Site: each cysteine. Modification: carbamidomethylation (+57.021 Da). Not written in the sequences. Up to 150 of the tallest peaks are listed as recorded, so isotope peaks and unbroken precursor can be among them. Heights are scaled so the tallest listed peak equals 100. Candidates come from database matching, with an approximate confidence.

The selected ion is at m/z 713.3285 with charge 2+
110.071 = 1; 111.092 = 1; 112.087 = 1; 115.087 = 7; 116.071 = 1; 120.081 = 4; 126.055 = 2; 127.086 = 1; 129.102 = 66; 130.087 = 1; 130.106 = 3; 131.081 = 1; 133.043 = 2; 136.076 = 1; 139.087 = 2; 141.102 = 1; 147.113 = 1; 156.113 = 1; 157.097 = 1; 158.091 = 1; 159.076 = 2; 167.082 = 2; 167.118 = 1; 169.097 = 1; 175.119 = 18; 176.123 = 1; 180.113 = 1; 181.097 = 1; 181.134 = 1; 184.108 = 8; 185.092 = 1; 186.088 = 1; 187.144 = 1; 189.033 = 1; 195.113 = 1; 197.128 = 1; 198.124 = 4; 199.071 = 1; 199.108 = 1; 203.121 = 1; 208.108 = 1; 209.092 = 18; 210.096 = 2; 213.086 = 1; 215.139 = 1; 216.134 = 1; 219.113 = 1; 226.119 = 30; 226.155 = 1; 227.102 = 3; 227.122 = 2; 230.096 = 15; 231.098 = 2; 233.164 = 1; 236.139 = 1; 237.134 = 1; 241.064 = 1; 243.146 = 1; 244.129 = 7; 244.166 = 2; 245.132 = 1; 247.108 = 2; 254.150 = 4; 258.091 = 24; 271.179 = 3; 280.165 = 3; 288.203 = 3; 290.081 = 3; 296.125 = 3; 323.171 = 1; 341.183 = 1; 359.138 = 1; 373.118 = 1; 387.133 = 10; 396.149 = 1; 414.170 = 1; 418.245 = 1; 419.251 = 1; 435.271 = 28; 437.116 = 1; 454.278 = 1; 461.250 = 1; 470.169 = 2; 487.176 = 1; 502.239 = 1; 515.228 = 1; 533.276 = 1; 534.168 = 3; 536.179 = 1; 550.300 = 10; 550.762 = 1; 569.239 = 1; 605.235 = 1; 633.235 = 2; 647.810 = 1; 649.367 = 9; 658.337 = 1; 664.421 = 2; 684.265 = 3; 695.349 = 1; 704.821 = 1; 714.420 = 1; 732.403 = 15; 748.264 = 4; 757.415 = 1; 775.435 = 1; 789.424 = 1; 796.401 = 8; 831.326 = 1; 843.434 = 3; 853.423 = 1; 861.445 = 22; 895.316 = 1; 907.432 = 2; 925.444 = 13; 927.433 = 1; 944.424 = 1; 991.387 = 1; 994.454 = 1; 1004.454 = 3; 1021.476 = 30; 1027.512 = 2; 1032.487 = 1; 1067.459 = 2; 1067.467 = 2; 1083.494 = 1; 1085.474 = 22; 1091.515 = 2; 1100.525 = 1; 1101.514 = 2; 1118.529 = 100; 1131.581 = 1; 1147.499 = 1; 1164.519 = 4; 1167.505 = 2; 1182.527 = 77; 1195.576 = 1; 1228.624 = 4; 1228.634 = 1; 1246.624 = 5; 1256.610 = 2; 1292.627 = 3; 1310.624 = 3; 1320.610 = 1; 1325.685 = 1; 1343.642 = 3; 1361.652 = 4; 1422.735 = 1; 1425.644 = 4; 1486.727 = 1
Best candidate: DKPCEM(ox)VDFIR (99%)
Modifications: oxidation on M6
Error: -0.3 ppm
Intensity explained: 63%
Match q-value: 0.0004
Species: Spodoptera frugiperda
Neutral mass: 1424.642 Da
Assignments:
112.087: imm(R-NH3)
120.081: imm(F)
133.043: imm(C(cam))
158.091: y1-NH3
175.119: y1
176.123: y1 isotope
216.134: a2
226.119: b2-H2O
227.102: b2-NH3
227.122: b2-H2O isotope
244.129: b2
245.132: b2 isotope
271.179: y2-NH3
288.203: y2
323.171: b3-H2O
341.183: b3
387.133: internal-PCE
418.245: y3-NH3
435.271: y3
437.116: internal-CEM(ox)
515.228: internal-KPCE
533.276: y4-NH3
534.168: internal-PCEM(ox)
550.300: y4
633.235: internal-PCEM(ox)V
649.367: y5
704.821: prec-NH3 2+
732.403: y6-CH4SO
748.264: internal-PCEM(ox)VD
796.401: y6
861.445: y7-CH4SO
907.432: y7-H2O
925.444: y7
991.387: b8
1021.476: y8-CH4SO
1067.467: y8-H2O
1085.474: y8
1118.529: y9-CH4SO
1164.519: y9-H2O
1182.527: y9
1246.624: y10-CH4SO
1310.624: y10
1425.644: prec

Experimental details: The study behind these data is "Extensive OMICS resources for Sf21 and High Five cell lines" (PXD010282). Organisms in this study: Spodoptera frugiperda and Trichoplusia ni. Sample conditions: strain: Sf21; material: cells; extract: tryptic peptides, high pH reversed-phase prefractionated; method: MaxQuant Andromeda peak list, HCD FTMS. Digestion protease: trypsin. Charge deconvolution was applied to those fragments whose charge was readable.